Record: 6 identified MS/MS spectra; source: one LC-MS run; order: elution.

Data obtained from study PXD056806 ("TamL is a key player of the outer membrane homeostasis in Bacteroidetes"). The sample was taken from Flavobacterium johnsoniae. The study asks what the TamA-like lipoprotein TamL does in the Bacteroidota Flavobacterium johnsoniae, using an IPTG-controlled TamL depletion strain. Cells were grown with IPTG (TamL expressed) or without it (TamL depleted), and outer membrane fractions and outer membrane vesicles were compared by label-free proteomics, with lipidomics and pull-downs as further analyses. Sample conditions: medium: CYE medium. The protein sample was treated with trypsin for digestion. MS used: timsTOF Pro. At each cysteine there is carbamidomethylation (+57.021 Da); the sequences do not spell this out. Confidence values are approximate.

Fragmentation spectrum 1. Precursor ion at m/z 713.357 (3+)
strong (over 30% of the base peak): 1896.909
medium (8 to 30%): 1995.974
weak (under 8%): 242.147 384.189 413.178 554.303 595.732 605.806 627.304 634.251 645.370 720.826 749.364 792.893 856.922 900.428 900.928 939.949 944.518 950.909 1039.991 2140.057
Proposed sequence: AAVPSGASTGEHEAVELRDGGK 0.90
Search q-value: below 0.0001
Order not fixed by the main ion series: G6-A7, T9-E11, H12-E13, A14-E16, L17-K22
Fragment ions:
242.147	b3
554.303	b7
605.806	y11(2+)
645.370	y6
749.364	y14(2+)
792.893	y15(2+)
856.922	y17(2+)
900.428	y18(2+)
900.928	y18(2+) iso1
939.949	y19-18(2+)
944.518	y9
1896.909	y19
1995.974	y20

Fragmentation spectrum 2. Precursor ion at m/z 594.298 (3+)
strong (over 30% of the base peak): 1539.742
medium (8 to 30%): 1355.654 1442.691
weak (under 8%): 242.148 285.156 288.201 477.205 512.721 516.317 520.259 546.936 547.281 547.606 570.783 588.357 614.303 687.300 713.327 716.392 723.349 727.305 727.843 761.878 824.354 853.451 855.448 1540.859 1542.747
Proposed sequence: AAVPSGASTGEHEAVELR 0.99
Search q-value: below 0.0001
Order not fixed by the main ion series: G6-A7, G10-E11, E13-A14, V15-E16, L17-R18
Fragment ions:
242.148	b3
288.201	y2
516.317	y4
520.259	y9(2+)
546.936	y16(3+)
570.783	y10(2+)
614.303	y11(2+)
713.327	y14-17(2+)
716.392	y6
853.451	y7
1355.654	y13
1442.691	y14
1539.742	y15

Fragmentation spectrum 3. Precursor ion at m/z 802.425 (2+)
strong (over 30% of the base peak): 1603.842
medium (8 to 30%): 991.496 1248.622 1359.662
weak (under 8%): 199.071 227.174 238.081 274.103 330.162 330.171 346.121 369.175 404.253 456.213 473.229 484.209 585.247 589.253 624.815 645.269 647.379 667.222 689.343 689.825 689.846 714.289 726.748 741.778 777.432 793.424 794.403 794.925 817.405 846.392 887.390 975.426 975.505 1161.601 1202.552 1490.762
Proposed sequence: LLESGLSEEELEKK 0.90
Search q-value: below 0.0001
Order not fixed by the main ion series: G5-L6, S7-L11, E12-K14
Fragment ions:
227.174	b2
274.103	int. ESG
404.253	y3
624.815	y11(2+)
689.343	y12(2+)
689.846	y12(2+) iso1
793.424	precursor-18(2+)
991.496	y8
1161.601	y10
1248.622	y11
1359.662	y12-18
1490.762	y13
1603.842	precursor

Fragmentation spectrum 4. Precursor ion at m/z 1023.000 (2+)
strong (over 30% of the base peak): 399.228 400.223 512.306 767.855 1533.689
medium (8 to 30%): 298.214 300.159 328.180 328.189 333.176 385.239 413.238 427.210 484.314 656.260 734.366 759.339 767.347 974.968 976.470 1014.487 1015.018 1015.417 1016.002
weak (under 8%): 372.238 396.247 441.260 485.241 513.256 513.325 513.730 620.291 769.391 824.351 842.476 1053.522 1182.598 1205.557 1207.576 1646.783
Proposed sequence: VDIAIPCATQNELTGEDAK 0.90
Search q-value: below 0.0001
Order not fixed by the main ion series: V1-I3, P6-C7, T9-Q10, N11-L13, T14-E16, D17-K19
Fragment ions:
298.214	int. IAI
300.159	int. DIA
328.189	b3
333.176	y3
399.228	b4
413.238	int. DIAI
484.314	a5
485.241	int. QNEL
512.306	b5
620.291	y6
767.347	y14(2+)
767.855	y14(2+) iso1
769.391	b7
976.470	y9
1014.487	precursor-17(2+)
1205.557	y11
1533.689	y14
1646.783	y15

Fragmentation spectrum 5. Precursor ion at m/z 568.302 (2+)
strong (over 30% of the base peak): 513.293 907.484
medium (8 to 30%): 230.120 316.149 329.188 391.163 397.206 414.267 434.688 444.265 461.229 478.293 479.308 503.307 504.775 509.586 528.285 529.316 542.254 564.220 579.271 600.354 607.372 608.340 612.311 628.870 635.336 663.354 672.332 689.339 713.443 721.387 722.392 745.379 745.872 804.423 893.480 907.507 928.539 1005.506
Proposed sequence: DISVNEFIAK 0.90
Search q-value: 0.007
Order not fixed by the main ion series: D1-I2, N5-K10
Fragment ions:
316.149	b3
391.163	int. NEF
397.206	b4-18
721.387	y6
907.484	y8

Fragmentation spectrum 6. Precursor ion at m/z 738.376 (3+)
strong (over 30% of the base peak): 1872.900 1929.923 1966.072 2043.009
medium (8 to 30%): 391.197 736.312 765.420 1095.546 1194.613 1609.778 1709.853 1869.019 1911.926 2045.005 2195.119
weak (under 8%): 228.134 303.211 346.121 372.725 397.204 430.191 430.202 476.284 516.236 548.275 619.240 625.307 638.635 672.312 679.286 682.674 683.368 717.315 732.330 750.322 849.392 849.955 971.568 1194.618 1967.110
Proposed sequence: GILGYTEDAVVSQDFISDKR 0.90
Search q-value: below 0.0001
Order not fixed by the main ion series: G1-I2, Y5-D8, A9-V10, S12-D14, F15-D18, K19-R20
Fragment ions:
303.211	y2
430.191	int. VSQD
548.275	y9(2+)
765.420	y6
849.392	b8
1095.546	y9
1194.613	y10
1872.900	y16
1911.926	y17-18
1929.923	y17
2043.009	y18